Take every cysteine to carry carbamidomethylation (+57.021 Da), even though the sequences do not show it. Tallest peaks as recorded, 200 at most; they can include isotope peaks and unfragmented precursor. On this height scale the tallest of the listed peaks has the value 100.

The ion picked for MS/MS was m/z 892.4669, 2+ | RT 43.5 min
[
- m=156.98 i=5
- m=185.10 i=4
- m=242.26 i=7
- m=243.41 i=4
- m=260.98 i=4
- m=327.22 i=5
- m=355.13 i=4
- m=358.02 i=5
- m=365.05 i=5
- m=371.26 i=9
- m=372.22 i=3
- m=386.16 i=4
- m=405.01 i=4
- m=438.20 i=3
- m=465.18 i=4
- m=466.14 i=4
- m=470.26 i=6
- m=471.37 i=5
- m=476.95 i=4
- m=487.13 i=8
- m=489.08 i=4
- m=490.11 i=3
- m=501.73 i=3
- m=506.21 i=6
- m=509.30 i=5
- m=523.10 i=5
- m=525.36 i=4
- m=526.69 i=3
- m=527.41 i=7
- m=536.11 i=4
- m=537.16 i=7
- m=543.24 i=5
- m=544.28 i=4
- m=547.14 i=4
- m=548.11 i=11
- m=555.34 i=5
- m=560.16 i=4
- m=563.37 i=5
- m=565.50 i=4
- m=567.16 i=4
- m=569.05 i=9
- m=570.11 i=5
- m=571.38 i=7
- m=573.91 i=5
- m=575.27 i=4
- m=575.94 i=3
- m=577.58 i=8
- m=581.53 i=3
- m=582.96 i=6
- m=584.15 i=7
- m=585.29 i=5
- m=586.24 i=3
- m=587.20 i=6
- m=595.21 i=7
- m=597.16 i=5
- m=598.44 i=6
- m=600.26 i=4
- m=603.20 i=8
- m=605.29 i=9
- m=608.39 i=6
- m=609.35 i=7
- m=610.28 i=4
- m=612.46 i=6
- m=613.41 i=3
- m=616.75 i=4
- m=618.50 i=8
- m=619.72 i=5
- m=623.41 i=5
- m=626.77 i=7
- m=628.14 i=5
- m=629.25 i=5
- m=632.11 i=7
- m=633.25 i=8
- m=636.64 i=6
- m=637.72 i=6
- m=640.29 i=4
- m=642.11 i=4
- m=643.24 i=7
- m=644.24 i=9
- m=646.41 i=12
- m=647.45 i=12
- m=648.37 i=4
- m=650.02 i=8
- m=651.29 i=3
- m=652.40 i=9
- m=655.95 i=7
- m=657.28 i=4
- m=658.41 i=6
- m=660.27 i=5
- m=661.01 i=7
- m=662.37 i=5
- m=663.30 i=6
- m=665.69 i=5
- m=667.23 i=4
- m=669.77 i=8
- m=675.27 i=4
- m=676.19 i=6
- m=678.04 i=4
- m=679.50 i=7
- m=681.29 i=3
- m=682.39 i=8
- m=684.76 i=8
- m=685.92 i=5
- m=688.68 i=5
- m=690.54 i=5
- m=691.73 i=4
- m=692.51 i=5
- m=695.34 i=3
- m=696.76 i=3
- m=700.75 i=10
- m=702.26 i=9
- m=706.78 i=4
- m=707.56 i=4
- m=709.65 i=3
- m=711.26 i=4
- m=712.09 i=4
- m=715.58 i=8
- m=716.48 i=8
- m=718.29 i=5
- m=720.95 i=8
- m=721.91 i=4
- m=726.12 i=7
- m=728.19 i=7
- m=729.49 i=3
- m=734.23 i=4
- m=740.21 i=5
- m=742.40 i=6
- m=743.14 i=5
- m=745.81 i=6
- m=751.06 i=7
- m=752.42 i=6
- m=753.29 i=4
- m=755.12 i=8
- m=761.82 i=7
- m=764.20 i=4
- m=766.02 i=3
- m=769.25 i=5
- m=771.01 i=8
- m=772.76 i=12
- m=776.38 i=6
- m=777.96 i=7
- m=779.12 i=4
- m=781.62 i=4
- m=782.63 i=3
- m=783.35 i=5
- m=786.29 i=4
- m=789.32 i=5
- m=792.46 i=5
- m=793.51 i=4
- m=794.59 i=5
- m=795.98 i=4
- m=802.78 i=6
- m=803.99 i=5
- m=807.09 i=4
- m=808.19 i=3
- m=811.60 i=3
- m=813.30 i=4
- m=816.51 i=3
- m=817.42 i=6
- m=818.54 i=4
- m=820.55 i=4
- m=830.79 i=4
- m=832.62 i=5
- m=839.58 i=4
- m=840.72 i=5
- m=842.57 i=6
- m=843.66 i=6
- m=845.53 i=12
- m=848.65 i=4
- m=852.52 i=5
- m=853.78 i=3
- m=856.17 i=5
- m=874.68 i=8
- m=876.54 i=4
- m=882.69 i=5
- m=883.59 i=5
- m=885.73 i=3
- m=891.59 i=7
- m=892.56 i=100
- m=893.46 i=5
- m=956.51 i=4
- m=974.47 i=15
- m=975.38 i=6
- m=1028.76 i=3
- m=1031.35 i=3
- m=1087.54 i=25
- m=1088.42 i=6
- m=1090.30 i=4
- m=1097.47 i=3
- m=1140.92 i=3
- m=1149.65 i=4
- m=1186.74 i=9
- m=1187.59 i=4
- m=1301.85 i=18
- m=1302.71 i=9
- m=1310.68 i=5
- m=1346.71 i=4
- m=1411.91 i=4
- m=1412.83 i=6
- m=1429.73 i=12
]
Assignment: ALGLQDVLEEMDVPVR
Confidence: confident, 99%
Molecular formula: C77H130N20O26S | Mass error: +0.4 ppm | Share of listed intensity explained: 13% | Cleavages seen: 10 of 15
Matched peaks:
371.26 y3
716.48 y6
845.53 y7
974.47 y8
1087.54 y9
1186.74 y10
1301.85 y11
1429.73 y12
715.58 y12^2
185.10 b2
242.26 b3
598.44 b6
883.59 prec-H2O^2
975.38 y8 iso1
1088.42 y9 iso1
1187.59 y10 iso1
1302.71 y11 iso1

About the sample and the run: The sample: organism: enrichment culture (Acetobacterium wieringae and Comamonas sp.); material: cells; medium: H2/bicarbonate minimal medium; treatment: isoprene; time: 10 days. Cleaved with trypsin. Instrument = Orbitrap Fusion Lumos; fragmentation = HCD. Low-resolution MS/MS; allow 0.5 m/z on fragment masses.